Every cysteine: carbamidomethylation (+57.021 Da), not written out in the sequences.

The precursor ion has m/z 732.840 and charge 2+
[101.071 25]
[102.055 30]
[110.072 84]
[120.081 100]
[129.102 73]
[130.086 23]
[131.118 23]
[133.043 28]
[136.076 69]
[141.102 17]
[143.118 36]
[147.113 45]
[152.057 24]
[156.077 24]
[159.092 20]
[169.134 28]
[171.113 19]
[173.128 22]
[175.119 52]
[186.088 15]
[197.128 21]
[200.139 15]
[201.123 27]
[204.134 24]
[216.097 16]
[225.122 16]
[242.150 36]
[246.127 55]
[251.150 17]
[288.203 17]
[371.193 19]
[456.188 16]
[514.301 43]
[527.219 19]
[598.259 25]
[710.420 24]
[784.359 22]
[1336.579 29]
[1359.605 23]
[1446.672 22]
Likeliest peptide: LQEYFSVAAGAGDH
Estimated confidence: 0.99
Modifications: none
Intensity explained: 40%
Protein: Inosine triphosphate pyrophosphatase (Itpa, Q9D892)
Protein's organism: Mus musculus
Measured neutral mass: 1463.665 Da
What each peak is:
mz,ion
156.077,y1 +H
456.188,y5
527.219,y6 +A
598.259,y7 +A
784.359,y9 +SV
242.150,b2 +LQ
371.193,b3 +E
225.122,b2-NH3
186.088,internal-GAG
101.071,Q immonium
102.055,E immonium
110.072,H immonium
120.081,F immonium
136.076,Y immonium

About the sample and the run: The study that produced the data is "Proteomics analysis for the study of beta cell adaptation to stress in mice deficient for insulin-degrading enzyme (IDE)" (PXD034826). Sample species: Mus musculus. Recorded for this sample: strain: NOD; material: pancreatic islets. Digest: trypsin. The instrument was timsTOF. These are deconvoluted peaks, so an ion of higher charge, the precursor included, can appear at its 1+ m/z.